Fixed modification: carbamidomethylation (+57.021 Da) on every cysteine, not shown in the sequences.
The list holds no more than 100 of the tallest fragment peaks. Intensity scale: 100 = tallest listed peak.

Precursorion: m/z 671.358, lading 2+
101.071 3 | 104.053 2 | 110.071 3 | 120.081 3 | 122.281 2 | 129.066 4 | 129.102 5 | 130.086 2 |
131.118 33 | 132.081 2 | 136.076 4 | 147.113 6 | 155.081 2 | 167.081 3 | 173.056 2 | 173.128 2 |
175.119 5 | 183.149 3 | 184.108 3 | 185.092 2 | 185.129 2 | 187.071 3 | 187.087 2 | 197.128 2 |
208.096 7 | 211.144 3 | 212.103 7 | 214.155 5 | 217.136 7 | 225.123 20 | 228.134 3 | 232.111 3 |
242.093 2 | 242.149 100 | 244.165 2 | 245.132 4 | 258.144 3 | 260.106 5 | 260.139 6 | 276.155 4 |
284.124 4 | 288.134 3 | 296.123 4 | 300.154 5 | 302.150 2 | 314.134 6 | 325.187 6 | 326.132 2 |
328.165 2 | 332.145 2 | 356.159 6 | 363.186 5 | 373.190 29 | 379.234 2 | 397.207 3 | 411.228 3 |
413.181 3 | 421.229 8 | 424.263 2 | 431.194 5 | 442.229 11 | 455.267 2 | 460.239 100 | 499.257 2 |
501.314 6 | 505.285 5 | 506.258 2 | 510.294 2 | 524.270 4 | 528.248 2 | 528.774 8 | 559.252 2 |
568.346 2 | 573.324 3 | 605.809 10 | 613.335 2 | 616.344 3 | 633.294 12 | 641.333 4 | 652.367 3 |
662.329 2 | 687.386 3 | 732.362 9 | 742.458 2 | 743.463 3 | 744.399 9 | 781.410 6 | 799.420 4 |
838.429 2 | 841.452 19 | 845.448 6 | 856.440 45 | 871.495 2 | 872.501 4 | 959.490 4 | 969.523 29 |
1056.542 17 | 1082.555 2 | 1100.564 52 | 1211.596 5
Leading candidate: IQMLGEPLPSEK (99%)
Backbone bonds with an ion: 9 of 11 | Order taken from the database: I1-Q2, E6-P7
Assigned peaks: y1 +K at 147.113, y2 +E at 276.155, y3 +S at 363.186, y4 +P at 460.239, y5 +L at 573.324, y7 +EP at 799.420, y8 +G at 856.440, y9 +L at 969.523, y10 +M at 1100.564, b2 +IQ at 242.149, b3 +M at 373.190, y1-H2O at 129.102, y1-NH3 at 130.086, y2-H2O at 258.144, y4-H2O at 442.229, y6-H2O at 652.367, y7-H2O at 781.410, y8-H2O at 838.429, y10-H2O at 1082.555, y11-NH3 at 1211.596, y11-H2O^2 at 605.809, b2-NH3 at 225.123, a2 at 214.155, PS-H2O internal at 167.081, PL-CO internal at 183.149, PS internal at 185.092, GE internal at 187.071, PL internal at 211.144, ML-CO internal at 217.136, QM-CO internal at 232.111, ML internal at 245.132, QM internal at 260.106, GEP internal at 284.124, PSE-H2O internal at 296.123, LGE internal at 300.154, PSE internal at 314.134, LGEP internal at 397.207, MLGE internal at 431.194, PLPSE internal at 524.270, imm Q at 101.071, imm M at 104.053
Likely co-fragmented peptide: TWPNLVGNESAR, charge 2, m/z 672.34; its peaks: y1 at 175.119, b2 at 288.134, y6 at 633.294, y7 at 732.362, y8 at 845.448, y9 at 959.490, y10 at 1056.542

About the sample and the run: The sample originates from Segatella baroniae B14. The sample: strain: B14; material: cells; medium: M2-B. Proteolysis: trypsin. Instrument: Q Exactive HF (fragmentation by HCD).